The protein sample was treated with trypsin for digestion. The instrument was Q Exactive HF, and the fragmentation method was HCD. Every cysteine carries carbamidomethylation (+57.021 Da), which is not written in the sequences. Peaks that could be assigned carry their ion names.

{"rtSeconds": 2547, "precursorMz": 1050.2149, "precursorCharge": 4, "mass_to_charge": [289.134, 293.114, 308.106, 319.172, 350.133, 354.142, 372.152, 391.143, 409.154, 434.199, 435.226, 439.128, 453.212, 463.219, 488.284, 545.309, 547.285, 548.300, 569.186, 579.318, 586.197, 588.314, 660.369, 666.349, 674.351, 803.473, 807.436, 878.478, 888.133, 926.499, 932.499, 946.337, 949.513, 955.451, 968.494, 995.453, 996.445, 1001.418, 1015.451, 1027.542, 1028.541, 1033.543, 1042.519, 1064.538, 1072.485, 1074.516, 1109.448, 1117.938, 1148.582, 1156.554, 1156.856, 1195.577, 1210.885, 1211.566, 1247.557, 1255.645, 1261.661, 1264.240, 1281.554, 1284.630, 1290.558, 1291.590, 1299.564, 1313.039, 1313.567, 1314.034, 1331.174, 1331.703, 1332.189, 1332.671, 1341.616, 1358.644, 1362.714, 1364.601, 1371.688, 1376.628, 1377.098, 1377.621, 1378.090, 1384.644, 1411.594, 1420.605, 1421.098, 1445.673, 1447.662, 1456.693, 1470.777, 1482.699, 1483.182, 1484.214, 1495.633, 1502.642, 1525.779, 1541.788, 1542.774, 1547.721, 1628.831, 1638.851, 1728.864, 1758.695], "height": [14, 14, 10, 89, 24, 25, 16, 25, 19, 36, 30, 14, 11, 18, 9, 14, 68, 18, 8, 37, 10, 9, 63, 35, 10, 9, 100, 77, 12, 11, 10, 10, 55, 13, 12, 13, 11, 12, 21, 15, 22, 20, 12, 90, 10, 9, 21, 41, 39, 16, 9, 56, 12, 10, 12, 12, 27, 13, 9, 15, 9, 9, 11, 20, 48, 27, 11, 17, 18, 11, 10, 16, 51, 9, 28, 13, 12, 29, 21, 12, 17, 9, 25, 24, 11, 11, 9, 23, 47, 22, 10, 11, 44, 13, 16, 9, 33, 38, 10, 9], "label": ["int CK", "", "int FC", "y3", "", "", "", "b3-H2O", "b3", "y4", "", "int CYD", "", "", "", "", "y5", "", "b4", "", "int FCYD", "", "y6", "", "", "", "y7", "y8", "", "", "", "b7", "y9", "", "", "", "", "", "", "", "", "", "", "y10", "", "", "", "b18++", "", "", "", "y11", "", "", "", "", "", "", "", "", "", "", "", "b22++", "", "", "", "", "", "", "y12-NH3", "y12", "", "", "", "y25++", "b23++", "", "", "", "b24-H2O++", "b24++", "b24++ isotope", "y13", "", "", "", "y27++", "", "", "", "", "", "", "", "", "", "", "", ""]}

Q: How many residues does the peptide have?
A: Peptide length = 36 residues.

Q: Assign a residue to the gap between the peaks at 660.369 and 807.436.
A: Between the peaks lies a gap of 147.067, matching phenylalanine (F), for which the residue mass is 147.068.

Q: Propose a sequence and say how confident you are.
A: CTFCYDVCKPDASCDQARPPPVQSYMDAAFLLDGSR
Match probability: 0.98
Runners-up: none in contention

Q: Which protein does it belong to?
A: Collagen type VI alpha 6 chain (COL6A6, A0A4X1UYQ5), residues 1937 to 1972; it is shared, with other genes numbering 8.

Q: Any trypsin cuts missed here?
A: Missed cleavages: none.

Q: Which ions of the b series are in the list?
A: b3, b4, b7, b18, b22, b23 and b24.

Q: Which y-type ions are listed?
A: y3, y4, y5, y6, y7, y8, y9, y10, y11, y12, y13, y25 and y27.